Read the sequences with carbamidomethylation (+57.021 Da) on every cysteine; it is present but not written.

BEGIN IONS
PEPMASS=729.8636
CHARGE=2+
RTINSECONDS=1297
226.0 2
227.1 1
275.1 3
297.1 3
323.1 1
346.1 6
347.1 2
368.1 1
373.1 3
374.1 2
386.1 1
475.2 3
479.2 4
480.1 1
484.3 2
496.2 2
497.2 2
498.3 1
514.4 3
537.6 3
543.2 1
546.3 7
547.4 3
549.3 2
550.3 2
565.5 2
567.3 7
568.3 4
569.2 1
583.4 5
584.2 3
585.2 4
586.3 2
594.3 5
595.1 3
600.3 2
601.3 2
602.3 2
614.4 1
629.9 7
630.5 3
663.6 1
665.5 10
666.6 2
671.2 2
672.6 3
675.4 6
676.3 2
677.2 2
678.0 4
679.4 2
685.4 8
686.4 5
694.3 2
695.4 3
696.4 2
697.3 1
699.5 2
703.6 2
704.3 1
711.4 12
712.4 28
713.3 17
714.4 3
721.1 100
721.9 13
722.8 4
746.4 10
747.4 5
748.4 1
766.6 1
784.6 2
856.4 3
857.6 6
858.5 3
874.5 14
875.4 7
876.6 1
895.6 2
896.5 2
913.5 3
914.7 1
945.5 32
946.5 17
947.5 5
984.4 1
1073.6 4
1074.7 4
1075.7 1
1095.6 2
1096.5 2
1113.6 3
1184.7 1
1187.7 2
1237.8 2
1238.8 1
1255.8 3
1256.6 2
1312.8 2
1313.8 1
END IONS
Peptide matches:
  EAANKAQAEAEAAGK, 0.99
Chemical formula: C59H99N19O24; Precursor mass error: +1.1 ppm; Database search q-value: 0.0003; Precursor neutral mass: 1457.713 Da
Peak labels:
prec-H2O^2 721.1
y(10) 945.5
y(10) isotope 946.5
y(9) 874.5
y(8) 746.4
y(14)^2 665.5
a(7) 685.4
y(9) isotope 875.4
y(6) 546.3
b(6)-H2O 567.3
y(13)^2 629.9
y(4) 346.1
y(7) 675.4
y(12)^2 594.3
y(8) isotope 747.4
b(6) 585.2
y(11) 1073.6
b(9) 913.5
b(11) 1113.6
b(7)-H2O 695.4
y(3) 275.1
y(5) 475.2
y(6) isotope 547.4
y(9)-H2O 856.4
b(5) 514.4
b(5)-NH3 497.2
y(7) isotope 676.3
b(6) isotope 586.3
b(9) isotope 914.7

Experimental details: Species sampled: Thermaerobacillus caldiproteolyticus. Conditions of this sample: strain: 1A02591; material: culture supernatant (secretome); medium: casein medium (0.3% casein, 0.2% yeast extract, artificial seawater, pH 7.5); time: 12 h growth at 55°C; extract: TCA/acetone precipitated proteins, trypsin digest; genome: JAEILW000000000. Digestion: trypsin. Acquisition: CID on LTQ Orbitrap Elite. Expect fragment mass errors of up to 0.5 m/z.